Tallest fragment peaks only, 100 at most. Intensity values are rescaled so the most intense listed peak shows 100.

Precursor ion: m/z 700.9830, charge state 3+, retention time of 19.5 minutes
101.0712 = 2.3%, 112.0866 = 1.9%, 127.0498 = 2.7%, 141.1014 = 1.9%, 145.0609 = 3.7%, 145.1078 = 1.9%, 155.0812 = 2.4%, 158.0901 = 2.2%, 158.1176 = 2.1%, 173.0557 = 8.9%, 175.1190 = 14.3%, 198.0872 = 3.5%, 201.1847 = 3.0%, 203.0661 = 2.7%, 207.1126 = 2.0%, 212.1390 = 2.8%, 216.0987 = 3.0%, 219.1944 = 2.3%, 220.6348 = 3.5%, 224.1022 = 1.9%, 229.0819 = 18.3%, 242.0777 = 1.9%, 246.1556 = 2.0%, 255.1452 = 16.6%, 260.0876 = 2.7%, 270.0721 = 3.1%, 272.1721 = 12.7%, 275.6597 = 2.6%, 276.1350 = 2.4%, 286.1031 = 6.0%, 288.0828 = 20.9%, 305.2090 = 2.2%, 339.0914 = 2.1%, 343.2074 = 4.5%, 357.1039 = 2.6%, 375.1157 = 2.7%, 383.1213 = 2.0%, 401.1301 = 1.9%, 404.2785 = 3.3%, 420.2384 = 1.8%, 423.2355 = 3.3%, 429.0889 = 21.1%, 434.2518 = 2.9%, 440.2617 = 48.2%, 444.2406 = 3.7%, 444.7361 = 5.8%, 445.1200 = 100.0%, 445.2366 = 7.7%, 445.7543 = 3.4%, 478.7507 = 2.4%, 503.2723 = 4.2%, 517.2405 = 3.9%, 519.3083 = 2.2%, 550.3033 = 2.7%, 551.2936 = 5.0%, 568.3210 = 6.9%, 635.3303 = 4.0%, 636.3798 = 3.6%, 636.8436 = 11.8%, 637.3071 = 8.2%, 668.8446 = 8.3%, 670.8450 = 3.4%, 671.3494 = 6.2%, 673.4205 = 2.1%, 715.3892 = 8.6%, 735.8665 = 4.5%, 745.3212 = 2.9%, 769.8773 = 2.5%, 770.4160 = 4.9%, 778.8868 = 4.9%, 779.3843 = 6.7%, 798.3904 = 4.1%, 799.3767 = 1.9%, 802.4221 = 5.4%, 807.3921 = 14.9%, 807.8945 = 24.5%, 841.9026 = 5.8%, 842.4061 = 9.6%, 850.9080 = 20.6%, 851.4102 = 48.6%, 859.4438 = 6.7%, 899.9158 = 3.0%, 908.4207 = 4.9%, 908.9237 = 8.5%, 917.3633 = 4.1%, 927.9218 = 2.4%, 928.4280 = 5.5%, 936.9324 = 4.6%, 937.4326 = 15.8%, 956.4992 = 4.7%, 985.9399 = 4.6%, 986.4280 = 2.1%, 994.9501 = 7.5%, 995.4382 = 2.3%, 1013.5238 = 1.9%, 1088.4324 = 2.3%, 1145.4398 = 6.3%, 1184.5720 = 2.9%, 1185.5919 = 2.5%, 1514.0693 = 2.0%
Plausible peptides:
* (ac)-ADGDSGSERGGGGPGSFQPAPR (confident)
Calculated mass: 2099.9257 Da
Mass error: +0.7 ppm
Backbone bonds with an ion: 17 of 21
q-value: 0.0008
From protein: Transcriptional regulator protein Pur-beta (Purb, Q68A21)
Residues: 2-23
Precursor neutral mass: 2099.927 Da
Assigned peaks: y4 (440.2617); y17++ isotope (807.8945); internal-DGD (288.0828); y18++ (850.9080); b2 (229.0819); y2-NH3 (255.1452); y17++ (807.3921); y1 (175.1190); y2 (272.1721); y18-H2O++ isotope (842.4061); y6 (715.3892); y19++ isotope (908.9237); y5 (568.3210); y8 (859.4438); y16++ isotope (779.3843); b13 (1145.4398); b3 (286.1031); y18-H2O++ (841.9026); y20-NH3++ (928.4280); y7 (802.4221); y5-NH3 (551.2936); y19++ (908.4207); y16++ (778.8868); y9 (956.4992); y20++ (936.9324); y21-NH3++ (985.9399); y3 (343.2074); b9 (917.3633); y17-H2O++ (798.3904); internal-PGSFQ (517.2405); y4++ (220.6348); y14++ (670.8450); y4-NH3 (423.2355); y19-NH3++ (899.9158); y13 (1184.5720); internal-GDS (260.0876); internal-DGDS (375.1157); y13 isotope (1185.5919); y16-H2O++ (769.8773); y9++ (478.7507); y20-H2O++ (927.9218); b12 (1088.4324); immonium Q (101.0712); y1-NH3 (158.0901); y21-NH3++ isotope (986.4280); b4-H2O (383.1213); internal-GDS-H2O (242.0777); immonium R-NH3 (112.0866); b4 (401.1301); y10 (1013.5238)

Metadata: In terms of species, the sample is from Rattus rattus. The sample: material: INS-1E insulinoma cells; strain: INS-1E. Digestion was done with trypsin. The mass spectrometer used was LTQ Orbitrap Velos, with HCD as the fragmentation method.